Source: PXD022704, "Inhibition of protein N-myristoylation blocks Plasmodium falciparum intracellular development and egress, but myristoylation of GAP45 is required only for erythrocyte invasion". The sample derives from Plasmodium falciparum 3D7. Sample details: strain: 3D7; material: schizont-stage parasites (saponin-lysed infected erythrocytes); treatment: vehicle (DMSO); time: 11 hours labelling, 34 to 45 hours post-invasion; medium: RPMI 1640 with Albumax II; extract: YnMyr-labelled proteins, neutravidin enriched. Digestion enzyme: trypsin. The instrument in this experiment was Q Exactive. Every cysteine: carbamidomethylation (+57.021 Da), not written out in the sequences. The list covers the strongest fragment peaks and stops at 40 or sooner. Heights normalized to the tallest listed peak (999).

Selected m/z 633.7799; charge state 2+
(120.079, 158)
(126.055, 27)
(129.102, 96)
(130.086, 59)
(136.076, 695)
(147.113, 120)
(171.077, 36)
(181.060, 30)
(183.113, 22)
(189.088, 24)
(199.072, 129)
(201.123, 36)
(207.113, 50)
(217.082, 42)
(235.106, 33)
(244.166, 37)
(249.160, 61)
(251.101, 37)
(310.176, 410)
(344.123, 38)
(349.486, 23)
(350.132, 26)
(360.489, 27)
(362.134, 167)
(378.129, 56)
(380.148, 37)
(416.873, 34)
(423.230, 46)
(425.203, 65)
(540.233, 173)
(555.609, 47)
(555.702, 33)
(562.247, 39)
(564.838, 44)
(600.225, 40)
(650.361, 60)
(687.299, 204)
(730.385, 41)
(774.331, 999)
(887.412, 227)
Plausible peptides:
1. ESYLSFDDYK 99%
Error: +0.0 ppm | Intensity explained: 86% | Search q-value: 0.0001 | Source protein: Rhoptry protein (PF3D7_1229300, Q8I5C6) | Location: 609-618 | Organism: Plasmodium falciparum | Neutral mass: 1265.545 Da
Ion assignments:
(120.079, 158) "Imm-F"
(126.055, 27) "unassigned"
(129.102, 96) "y1-H2O"
(130.086, 59) "y1-NH3"
(136.076, 695) "Imm-Y"
(147.113, 120) "y1"
(171.077, 36) "unassigned"
(181.060, 30) "unassigned"
(183.113, 22) "LS-H2O internal"
(189.088, 24) "a2"
(199.072, 129) "b2-H2O"
(201.123, 36) "LS internal"
(207.113, 50) "SF-CO internal"
(217.082, 42) "b2"
(235.106, 33) "SF internal"
(244.166, 37) "unassigned"
(249.160, 61) "unassigned"
(251.101, 37) "SY internal"
(310.176, 410) "y2"
(344.123, 38) "unassigned"
(349.486, 23) "unassigned"
(350.132, 26) "SFD internal"
(360.489, 27) "unassigned"
(362.134, 167) "b3-H2O"
(378.129, 56) "FDD internal"
(380.148, 37) "b3"
(416.873, 34) "unassigned"
(423.230, 46) "unassigned"
(425.203, 65) "y3"
(540.233, 173) "y4"
(555.609, 47) "unassigned"
(555.702, 33) "unassigned"
(562.247, 39) "b5-H2O"
(564.838, 44) "unassigned"
(600.225, 40) "unassigned"
(650.361, 60) "unassigned"
(687.299, 204) "y5"
(730.385, 41) "unassigned"
(774.331, 999) "y6"
(887.412, 227) "y7"